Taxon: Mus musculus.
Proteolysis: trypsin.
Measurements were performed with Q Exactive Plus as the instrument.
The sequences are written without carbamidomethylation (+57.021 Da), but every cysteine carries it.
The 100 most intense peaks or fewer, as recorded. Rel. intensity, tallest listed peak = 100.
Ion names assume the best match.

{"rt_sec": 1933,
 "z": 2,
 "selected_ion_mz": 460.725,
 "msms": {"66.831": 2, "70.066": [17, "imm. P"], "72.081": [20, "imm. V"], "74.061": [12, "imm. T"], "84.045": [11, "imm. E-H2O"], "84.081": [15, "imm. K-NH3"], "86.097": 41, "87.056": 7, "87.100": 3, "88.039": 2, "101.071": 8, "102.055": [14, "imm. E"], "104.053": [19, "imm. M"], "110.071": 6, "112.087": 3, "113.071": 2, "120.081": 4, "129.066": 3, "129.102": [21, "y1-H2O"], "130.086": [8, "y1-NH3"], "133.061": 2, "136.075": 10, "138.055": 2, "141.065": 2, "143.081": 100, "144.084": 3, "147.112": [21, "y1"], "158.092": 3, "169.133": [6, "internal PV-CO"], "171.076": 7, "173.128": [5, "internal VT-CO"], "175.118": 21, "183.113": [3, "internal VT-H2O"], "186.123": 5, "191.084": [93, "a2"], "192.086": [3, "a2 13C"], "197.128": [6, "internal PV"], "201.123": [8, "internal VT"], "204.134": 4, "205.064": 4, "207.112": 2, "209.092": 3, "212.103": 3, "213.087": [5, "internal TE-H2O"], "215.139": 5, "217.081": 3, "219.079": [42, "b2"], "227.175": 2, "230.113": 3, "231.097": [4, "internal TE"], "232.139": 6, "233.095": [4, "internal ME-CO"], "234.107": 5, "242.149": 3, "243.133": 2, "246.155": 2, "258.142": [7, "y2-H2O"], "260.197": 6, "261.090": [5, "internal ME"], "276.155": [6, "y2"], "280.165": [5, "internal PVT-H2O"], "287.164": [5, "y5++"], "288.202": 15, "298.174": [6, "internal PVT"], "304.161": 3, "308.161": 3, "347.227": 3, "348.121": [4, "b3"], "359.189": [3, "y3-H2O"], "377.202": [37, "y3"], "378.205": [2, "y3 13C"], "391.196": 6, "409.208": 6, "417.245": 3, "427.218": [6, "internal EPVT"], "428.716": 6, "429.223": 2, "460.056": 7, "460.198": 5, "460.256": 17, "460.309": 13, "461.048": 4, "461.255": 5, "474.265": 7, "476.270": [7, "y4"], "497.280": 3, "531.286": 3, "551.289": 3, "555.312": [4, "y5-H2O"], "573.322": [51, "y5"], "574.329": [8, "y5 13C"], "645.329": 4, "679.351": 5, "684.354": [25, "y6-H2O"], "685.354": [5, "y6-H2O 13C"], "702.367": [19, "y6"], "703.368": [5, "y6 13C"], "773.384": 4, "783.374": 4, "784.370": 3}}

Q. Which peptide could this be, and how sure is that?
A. SMEPVTEK [0.99]